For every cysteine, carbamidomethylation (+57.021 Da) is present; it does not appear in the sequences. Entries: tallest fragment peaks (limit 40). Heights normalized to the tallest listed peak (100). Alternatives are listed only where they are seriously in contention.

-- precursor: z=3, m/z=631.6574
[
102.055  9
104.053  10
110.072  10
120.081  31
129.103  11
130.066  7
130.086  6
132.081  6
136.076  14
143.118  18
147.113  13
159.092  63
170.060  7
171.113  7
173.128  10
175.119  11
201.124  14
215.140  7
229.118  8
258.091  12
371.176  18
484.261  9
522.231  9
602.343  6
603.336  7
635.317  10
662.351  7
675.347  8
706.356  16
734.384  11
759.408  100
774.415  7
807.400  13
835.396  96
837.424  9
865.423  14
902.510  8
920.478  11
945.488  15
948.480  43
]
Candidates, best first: {"SRYDLAEIWPCILEK": "99%"}
Modified residues: only the fixed ones | Molecular formula: C86H133N21O25S | Calculated mass: 1891.9502 Da | Precursor mass error: +0.1 ppm | Intensity explained: 73% | Bond coverage: 8 of 14 | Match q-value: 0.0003 | Protein: Calpain-like cysteine peptidase, putative cysteine peptidase, Clan CA, family C2, putative (TB927.1.2100, Q4GZ11) | Order not shown by the fragments: S1-D4, C11-E14
Fragment annotation:
[
102.055  9 "E immonium"
104.053  10 "unassigned"
110.072  10 "unassigned"
120.081  31 "unassigned"
129.103  11 "y1-H2O"
130.066  7 "y2-NH3 2+"
130.086  6 "y1-NH3"
132.081  6 "unassigned"
136.076  14 "Y immonium"
143.118  18 "unassigned"
147.113  13 "y1"
159.092  63 "W immonium"
170.060  7 "unassigned"
171.113  7 "unassigned"
173.128  10 "unassigned"
175.119  11 "unassigned"
201.124  14 "internal DL-CO"
215.140  7 "unassigned"
229.118  8 "internal DL"
258.091  12 "internal PC"
371.176  18 "internal PCI"
484.261  9 "internal PCIL"
522.231  9 "b4"
602.343  6 "unassigned"
603.336  7 "unassigned"
635.317  10 "b5"
662.351  7 "y5"
675.347  8 "unassigned"
706.356  16 "b6"
734.384  11 "unassigned"
759.408  100 "y6"
774.415  7 "unassigned"
807.400  13 "a7"
835.396  96 "b7"
837.424  9 "unassigned"
865.423  14 "b14-NH3 2+"
902.510  8 "unassigned"
920.478  11 "unassigned"
945.488  15 "y7"
948.480  43 "b8"
]

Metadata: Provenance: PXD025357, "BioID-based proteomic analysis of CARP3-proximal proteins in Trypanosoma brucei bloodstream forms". The sample was taken from Trypanosoma brucei. Digestion was done with trypsin. Acquired on Q Exactive. Fragments with a clear isotope pattern were recalculated as singly charged ions.